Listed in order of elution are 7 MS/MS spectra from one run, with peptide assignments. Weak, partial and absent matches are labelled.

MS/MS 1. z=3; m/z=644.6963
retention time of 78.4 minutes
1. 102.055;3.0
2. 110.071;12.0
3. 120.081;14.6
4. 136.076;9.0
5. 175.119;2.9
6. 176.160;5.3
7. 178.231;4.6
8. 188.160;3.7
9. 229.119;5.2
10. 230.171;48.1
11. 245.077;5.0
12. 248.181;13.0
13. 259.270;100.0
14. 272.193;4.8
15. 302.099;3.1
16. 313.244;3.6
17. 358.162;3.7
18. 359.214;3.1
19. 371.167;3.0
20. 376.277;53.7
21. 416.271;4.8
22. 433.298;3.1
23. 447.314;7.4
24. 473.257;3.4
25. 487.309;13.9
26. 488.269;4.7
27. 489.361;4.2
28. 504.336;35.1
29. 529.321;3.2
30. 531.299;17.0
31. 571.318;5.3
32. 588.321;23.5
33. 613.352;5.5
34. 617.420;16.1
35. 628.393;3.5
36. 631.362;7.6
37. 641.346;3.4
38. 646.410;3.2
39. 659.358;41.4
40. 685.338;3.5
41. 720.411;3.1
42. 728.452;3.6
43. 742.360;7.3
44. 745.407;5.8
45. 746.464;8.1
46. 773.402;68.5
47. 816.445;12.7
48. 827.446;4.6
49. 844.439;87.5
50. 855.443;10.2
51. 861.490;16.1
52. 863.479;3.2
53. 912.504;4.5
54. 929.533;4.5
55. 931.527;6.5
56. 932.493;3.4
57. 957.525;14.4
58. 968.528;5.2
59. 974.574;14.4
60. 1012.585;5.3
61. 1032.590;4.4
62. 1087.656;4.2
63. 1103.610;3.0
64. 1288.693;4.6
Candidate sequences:
1. [TMT6plex]-SVDGANAILDELQK[TMT6plex] as its M+1 isotope | 0.90
Matched peaks:
- immonium E, 102.055
- int(LD), 229.119
- intact tag, 230.171
- int(DE), 245.077
- int(LDE), 358.162
- y1, 376.277
- b2, 416.271
- y2-NH3, 487.309
- y2, 504.336
- b3, 531.299
- b4, 588.321
- y3, 617.420
- a5, 631.362
- b5-H2O, 641.346
- b5, 659.358
- y4-H2O, 728.452
- a6, 745.407
- y4, 746.464
- b6, 773.402
- a7, 816.445
- b7, 844.439
- y5, 861.490
- a8, 929.533
- b8, 957.525
- y6, 974.574
- y7, 1087.656

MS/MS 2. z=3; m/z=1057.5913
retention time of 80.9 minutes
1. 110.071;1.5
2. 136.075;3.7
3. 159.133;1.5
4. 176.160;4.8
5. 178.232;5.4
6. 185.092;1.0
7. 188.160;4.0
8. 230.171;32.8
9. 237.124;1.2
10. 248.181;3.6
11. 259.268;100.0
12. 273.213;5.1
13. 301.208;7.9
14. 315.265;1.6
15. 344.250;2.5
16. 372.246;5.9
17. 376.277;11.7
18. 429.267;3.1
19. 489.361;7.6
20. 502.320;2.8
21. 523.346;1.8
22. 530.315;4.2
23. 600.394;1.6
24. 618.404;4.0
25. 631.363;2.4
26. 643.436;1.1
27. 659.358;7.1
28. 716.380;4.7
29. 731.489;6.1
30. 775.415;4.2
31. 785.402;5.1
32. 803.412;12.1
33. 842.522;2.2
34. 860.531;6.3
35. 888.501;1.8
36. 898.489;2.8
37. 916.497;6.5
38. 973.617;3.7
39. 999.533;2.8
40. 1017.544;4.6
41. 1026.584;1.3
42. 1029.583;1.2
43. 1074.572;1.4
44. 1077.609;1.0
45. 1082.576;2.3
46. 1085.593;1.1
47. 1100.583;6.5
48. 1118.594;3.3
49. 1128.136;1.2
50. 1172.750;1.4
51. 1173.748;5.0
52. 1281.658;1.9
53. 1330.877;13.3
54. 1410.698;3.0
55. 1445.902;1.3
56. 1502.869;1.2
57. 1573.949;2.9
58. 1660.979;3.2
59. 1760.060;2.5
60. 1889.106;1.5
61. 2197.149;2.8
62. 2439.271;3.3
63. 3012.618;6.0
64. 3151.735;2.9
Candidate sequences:
1. [TMT6plex]-AAGTEGSLTTYEVSGADK[TMT6plex]IELELK[TMT6plex] as its M+1 isotope | 0.99
Matched peaks:
- immonium Y, 136.075
- intact tag, 230.171
- a1, 273.213
- b1, 301.208
- a2, 344.250
- b2, 372.246
- y1, 376.277
- b3, 429.267
- y2, 489.361
- a4, 502.320
- b4, 530.315
- y3-H2O, 600.394
- y3, 618.404
- a5, 631.363
- b5, 659.358
- b6, 716.380
- y4, 731.489
- a7, 775.415
- b7-H2O, 785.402
- b7, 803.412
- y5-H2O, 842.522
- y5, 860.531
- a8, 888.501
- b8-H2O, 898.489
- b8, 916.497
- y6, 973.617
- b9-H2O, 999.533
- b9, 1017.544
- y14++, 1026.584
- b10-H2O, 1100.583
- b10, 1118.594
- b11, 1281.658
- y7, 1330.877
- b12, 1410.698
- y8, 1445.902
- y10, 1573.949
- y11, 1660.979
- y12, 1760.060
- y13, 1889.106
- b18, 2197.149
- b20, 2439.271

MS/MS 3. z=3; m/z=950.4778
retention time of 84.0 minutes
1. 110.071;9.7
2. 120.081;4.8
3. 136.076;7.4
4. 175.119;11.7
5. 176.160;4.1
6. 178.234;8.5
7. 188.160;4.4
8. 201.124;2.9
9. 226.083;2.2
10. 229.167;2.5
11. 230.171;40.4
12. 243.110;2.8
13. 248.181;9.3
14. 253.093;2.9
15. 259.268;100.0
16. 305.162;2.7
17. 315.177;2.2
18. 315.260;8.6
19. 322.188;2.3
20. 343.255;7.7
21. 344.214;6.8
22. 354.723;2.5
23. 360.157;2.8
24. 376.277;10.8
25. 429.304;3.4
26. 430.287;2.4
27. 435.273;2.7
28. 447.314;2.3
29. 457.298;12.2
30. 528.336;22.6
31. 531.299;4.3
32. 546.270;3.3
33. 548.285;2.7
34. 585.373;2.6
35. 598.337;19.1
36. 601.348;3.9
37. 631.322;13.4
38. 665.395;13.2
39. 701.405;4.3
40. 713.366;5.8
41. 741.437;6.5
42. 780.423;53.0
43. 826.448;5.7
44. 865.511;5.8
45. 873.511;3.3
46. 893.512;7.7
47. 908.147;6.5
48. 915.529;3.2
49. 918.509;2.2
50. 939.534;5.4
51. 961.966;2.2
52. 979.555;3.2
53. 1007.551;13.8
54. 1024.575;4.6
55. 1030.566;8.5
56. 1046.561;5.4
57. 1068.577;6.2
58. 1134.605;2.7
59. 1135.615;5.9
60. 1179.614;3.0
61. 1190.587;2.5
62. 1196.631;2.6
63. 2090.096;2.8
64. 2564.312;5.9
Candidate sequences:
1. [TMT6plex]-NIAHDINQM[Oxidation]QNQQEIIDYLFR as its M+1 isotope | 0.70
2. [TMT6plex]-NIAHDINQM[Oxidation]QN[Deamidated]QQEIIDYLFR | 0.15
3. [TMT6plex]-NIAHDINQM[Oxidation]Q[Deamidated]NQQEIIDYLFR | 0.05
4. [TMT6plex]-NIAHDINQM[Oxidation]QNQ[Deamidated]QEIIDYLFR | 0.05
A deamidated peptide is hard to tell from a heavier isotope of the unmodified one.
Matched peaks for the leading candidate:
- immonium H, 110.071
- immonium F, 120.081
- immonium Y, 136.076
- y1, 175.119
- intact tag, 230.171
- int(NQ), 243.110
- int(HD), 253.093
- y2-NH3, 305.162
- y2, 322.188
- b1, 344.214
- a2, 429.304
- y3, 435.273
- b2, 457.298
- b3, 528.336
- y4, 598.337
- b4, 665.395
- y5, 713.366
- b5, 780.423
- y6, 826.448
- a6, 865.511
- b6, 893.512
- y7, 939.534
- a7, 979.555
- b7, 1007.551
- y8, 1068.577
- b8, 1135.615
- y9-NH3, 1179.614
- y9, 1196.631

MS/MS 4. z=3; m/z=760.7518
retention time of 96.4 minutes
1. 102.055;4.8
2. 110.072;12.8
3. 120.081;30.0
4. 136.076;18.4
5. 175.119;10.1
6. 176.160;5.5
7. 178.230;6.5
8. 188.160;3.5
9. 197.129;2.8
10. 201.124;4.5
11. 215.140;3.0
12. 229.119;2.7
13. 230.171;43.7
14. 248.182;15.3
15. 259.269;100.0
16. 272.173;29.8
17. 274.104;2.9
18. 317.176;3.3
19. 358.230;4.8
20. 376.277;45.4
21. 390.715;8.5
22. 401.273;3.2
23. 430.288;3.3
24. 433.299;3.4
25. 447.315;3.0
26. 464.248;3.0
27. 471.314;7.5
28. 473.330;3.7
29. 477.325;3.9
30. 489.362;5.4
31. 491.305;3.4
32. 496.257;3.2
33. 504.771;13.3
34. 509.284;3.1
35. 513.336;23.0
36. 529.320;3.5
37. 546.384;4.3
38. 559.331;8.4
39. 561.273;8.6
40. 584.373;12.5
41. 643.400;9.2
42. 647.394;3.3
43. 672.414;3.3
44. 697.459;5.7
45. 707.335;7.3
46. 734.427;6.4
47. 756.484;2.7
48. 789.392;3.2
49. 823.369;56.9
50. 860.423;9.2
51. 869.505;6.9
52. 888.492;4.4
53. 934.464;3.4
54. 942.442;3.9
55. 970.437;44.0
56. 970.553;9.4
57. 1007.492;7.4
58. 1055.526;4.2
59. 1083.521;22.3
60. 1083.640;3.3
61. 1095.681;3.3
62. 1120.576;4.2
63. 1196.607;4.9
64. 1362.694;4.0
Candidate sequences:
1. [TMT6plex]-ESDFDFLLLTGDIAHK[TMT6plex] as its M+1 isotope | 0.99
Matched peaks:
- immonium E, 102.055
- immonium H, 110.072
- immonium F, 120.081
- int(LT-H2O), 197.129
- int(DI-CO), 201.124
- int(LT), 215.140
- int(DI), 229.119
- intact tag, 230.171
- int(TGD), 274.104
- y1, 376.277
- y2, 513.336
- b3, 561.273
- y3, 584.373
- y4, 697.459
- b5, 823.369
- y6, 869.505
- a6, 942.442
- b6, 970.437
- y7, 970.553
- a7, 1055.526
- b7, 1083.521
- y8, 1083.640
- b8, 1196.607

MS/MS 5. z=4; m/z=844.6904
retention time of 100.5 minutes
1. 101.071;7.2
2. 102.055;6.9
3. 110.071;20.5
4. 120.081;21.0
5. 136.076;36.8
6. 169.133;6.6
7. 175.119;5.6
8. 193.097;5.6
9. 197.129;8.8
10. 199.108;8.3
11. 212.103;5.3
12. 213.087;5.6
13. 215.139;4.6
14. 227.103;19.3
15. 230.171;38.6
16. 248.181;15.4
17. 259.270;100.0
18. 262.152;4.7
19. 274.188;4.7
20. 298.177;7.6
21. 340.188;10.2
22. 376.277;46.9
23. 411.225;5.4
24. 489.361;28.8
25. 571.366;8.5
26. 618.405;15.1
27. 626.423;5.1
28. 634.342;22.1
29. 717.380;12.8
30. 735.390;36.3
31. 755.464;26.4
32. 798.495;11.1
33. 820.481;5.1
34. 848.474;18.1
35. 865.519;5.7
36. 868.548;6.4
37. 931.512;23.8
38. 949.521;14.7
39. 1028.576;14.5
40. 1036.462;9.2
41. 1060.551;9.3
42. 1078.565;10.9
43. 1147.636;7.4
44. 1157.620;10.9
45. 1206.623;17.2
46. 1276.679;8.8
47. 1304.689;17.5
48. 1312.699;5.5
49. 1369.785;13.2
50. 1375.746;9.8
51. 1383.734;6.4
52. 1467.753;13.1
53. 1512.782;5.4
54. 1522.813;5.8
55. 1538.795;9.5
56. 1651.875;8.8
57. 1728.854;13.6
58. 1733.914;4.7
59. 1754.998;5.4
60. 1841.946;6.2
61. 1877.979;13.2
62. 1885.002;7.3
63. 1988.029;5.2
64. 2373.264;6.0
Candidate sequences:
1. [TMT6plex]-AGFETLTEAGYQPELAYFEC[Carbamidomethyl]LHELK[TMT6plex] as its M+1 isotope | 0.90
Matched peaks:
- immonium Q, 101.071
- immonium E, 102.055
- immonium H, 110.071
- immonium F, 120.081
- immonium Y, 136.076
- int(TL-H2O), 197.129
- int(PE-CO), 199.108
- int(TL), 215.139
- int(PE), 227.103
- intact tag, 230.171
- int(PEL), 340.188
- y1, 376.277
- int(PELA), 411.225
- y2, 489.361
- y3, 618.405
- b4, 634.342
- b5-H2O, 717.380
- b5, 735.390
- y4, 755.464
- a6, 820.481
- b6, 848.474
- y5, 868.548
- b7-H2O, 931.512
- b7, 949.521
- y6, 1028.576
- b8-H2O, 1060.551
- b8, 1078.565
- y7, 1157.620
- b10, 1206.623
- y8, 1304.689
- y9, 1467.753
- y10, 1538.795
- y11, 1651.875
- y13, 1877.979
- y14-H2O, 1988.029

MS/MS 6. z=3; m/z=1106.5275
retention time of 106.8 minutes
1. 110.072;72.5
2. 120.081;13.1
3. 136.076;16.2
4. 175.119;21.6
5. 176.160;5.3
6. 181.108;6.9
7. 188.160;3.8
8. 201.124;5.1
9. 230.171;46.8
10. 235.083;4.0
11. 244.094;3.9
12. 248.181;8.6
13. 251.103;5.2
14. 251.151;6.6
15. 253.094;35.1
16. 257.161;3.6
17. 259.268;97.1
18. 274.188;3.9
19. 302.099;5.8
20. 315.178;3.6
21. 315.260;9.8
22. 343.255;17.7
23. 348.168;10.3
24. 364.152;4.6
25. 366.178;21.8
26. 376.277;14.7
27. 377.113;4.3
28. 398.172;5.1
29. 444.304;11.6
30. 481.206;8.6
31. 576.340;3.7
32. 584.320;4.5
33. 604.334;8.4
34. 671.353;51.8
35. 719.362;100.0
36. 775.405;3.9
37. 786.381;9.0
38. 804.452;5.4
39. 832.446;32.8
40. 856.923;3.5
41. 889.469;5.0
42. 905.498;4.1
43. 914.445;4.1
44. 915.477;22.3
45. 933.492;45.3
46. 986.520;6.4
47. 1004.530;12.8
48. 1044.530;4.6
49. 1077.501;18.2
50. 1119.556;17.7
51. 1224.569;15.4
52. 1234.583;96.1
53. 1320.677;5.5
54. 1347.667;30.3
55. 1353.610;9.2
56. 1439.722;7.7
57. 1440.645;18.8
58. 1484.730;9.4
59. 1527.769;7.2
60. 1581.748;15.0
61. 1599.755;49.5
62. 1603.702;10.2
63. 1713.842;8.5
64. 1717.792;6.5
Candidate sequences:
1. [TMT6plex]-LTC[Carbamidomethyl]DLTADDLHDLYSEFYQDSYFVR as its M+2 isotope | 0.90
Matched peaks:
- immonium H, 110.072
- immonium F, 120.081
- immonium Y, 136.076
- y1, 175.119
- intact tag, 230.171
- int(QD), 244.094
- int(YS), 251.103
- int(LH), 251.151
- int(HD), 253.094
- y2-NH3, 257.161
- y2, 274.188
- int(ADD), 302.099
- a1, 315.260
- b1, 343.255
- int(SEF), 364.152
- int(DLH), 366.178
- int(TC[Carbamidomethyl]D), 377.113
- int(SYF), 398.172
- b2, 444.304
- int(DDLH), 481.206
- a3, 576.340
- y4, 584.320
- b3, 604.334
- y5, 671.353
- b4, 719.362
- y6, 786.381
- a5, 804.452
- b5, 832.446
- b13++, 856.923
- a6, 905.498
- y7, 914.445
- b6-H2O, 915.477
- b6, 933.492
- b7-H2O, 986.520
- b7, 1004.530
- y8, 1077.501
- b8, 1119.556
- y9, 1224.569
- b9, 1234.583
- b10, 1347.667
- y10, 1353.610
- y11, 1440.645
- b11, 1484.730
- b12-H2O, 1581.748
- b12, 1599.755
- y12, 1603.702

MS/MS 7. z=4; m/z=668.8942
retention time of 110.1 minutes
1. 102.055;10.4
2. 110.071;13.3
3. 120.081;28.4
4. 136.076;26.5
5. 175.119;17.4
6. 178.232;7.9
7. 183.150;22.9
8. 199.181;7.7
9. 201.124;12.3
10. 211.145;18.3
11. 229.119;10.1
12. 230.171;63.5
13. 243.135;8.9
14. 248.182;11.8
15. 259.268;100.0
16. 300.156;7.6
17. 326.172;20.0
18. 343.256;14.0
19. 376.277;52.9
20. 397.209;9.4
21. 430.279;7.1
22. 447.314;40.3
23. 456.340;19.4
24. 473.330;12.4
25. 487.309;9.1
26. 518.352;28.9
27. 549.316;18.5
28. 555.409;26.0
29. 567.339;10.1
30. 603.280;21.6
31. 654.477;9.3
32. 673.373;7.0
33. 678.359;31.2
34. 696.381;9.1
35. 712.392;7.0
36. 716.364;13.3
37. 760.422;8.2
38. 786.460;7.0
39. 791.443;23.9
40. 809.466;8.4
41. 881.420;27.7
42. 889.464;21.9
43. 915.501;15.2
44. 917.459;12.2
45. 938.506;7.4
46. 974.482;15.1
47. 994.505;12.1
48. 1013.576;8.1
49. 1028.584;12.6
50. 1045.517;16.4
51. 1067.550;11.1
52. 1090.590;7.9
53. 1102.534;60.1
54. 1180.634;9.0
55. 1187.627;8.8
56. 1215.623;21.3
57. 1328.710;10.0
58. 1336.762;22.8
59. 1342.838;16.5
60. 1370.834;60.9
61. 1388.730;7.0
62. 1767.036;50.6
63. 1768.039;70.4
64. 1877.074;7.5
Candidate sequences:
1. [TMT6plex]-ILVVDDEK[TMT6plex]PIADILEFNLR as its M+2 isotope | 0.99
Matched peaks:
- immonium E, 102.055
- immonium F, 120.081
- y1, 175.119
- intact tag, 230.171
- int(IAD), 300.156
- b1, 343.256
- int(PIAD), 397.209
- b2, 456.340
- y4, 549.316
- b3, 555.409
- b4, 654.477
- y5, 678.359
- y6, 791.443
- b7, 1013.576
- y9, 1090.590
- a8, 1342.838
- b8, 1370.834
- b12, 1767.036
- b12 isotope, 1768.039

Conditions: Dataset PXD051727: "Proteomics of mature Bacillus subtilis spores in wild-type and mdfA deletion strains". The sample was taken from Bacillus subtilis PY79. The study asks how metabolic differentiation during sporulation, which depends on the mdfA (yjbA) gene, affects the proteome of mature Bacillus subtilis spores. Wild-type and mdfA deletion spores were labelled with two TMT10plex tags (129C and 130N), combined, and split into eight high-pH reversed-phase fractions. Sample conditions: strain: PY79; material: mature spores; extract: high pH reversed-phase peptide fraction; fraction: 4. The protease used was trypsin. The experiment used Orbitrap Fusion as its mass spectrometer.